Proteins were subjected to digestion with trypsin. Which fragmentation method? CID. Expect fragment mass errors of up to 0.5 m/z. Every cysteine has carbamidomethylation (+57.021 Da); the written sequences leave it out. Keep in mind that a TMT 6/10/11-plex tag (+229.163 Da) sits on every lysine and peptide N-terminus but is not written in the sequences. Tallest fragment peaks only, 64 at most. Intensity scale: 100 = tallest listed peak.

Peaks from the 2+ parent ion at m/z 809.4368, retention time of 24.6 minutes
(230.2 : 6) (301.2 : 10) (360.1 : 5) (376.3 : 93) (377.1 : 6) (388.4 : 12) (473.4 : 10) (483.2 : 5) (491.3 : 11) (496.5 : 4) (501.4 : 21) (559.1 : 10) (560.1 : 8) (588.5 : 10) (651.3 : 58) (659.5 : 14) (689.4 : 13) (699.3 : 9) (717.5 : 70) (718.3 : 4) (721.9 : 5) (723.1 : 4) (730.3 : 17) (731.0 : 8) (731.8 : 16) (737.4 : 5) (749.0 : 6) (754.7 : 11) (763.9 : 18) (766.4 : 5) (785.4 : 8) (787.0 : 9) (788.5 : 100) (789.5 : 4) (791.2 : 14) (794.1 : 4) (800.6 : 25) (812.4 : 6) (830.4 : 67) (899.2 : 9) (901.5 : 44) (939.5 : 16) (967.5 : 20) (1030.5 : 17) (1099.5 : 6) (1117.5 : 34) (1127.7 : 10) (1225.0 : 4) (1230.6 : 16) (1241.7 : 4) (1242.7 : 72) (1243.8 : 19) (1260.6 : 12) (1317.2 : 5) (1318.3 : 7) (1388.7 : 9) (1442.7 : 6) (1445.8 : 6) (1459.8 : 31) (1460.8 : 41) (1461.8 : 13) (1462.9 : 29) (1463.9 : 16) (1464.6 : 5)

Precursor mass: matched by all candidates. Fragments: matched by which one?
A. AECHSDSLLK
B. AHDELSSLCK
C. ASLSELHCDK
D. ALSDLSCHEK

Option: C; peptide: ASLSELHCDK.

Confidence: 99%
Explained peaks:
ion	m/z
y1+	376.3
y2+	491.3
y3+	651.3
y4+	788.5
y5+	901.5
y6+	1030.5
y7+	1117.5
y8+	1230.6
y9++	659.5
b1+	301.2
b3+	501.4
b4+	588.5
b5+	717.5
b6+	830.4
b7+	967.5
b8+	1127.7
b9+	1242.7
b3-H2O+	483.2
b5-H2O+	699.3
b6-H2O+	812.4
a2+	360.1
a3+	473.4
a5+	689.4
a7+	939.5
precursor-H2O++	800.6
y1+ 13C	377.1
b5+ 13C	718.3
y4+ 13C	789.5
b9+ 13C	1243.8